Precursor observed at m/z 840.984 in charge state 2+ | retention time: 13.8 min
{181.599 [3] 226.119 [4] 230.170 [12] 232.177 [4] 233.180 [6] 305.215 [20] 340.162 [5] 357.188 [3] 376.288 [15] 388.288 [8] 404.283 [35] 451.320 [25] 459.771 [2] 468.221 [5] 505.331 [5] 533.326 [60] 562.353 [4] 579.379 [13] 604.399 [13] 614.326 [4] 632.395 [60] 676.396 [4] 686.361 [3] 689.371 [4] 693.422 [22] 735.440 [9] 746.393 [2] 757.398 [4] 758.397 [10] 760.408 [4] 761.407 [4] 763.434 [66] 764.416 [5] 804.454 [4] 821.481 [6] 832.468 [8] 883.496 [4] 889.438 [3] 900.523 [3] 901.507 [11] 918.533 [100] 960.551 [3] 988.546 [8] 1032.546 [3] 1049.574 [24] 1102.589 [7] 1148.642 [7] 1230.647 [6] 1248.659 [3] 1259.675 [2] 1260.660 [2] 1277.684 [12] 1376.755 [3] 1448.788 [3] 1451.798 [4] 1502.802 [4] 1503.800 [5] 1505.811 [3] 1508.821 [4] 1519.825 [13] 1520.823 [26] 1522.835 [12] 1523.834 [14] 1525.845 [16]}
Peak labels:
* 226.119 = internal PQ
* 305.215 = cleaved tag
* 340.162 = internal PQN
* 376.288 = a1
* 404.283 = b1
* 451.320 = y1
* 459.771 = y5^2
* 468.221 = internal PQNQ
* 505.331 = a2
* 533.326 = b2
* 562.353 = y2-17
* 579.379 = y2
* 604.399 = a3
* 632.395 = b3
* 676.396 = y3-17
* 693.422 = y3
* 735.440 = a4
* 763.434 = b4
* 804.454 = y4-17
* 821.481 = y4
* 832.468 = precursor-17^2
* 901.507 = y5-17
* 918.533 = y5
* 960.551 = a6
* 988.546 = b6
* 1032.546 = y6-17
* 1049.574 = y6
* 1102.589 = b7
* 1148.642 = y7
* 1230.647 = b8
* 1259.675 = y8-18
* 1260.660 = y8-17
* 1277.684 = y8
Leading candidate: (+304.21)-VEVMPQNQK(+304.21)
Conf.: 0.99
Molecular formula: C61[13C]14H127N15[15N]4O21S
Calculated mass: 1679.9526 Da
Matched intensity: 75%
Bonds covered: 8 of 8
Neutral mass: 1679.953 Da

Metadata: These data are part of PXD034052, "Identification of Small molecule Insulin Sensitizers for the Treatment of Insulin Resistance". Material from Mus musculus was analysed. Conditions of this sample: multiplex: pooled TMTpro-16plex channels of mixed experimental conditions. Enzyme used for proteolysis: trypsin. Fragmentation: HCD; instrument: Orbitrap Eclipse.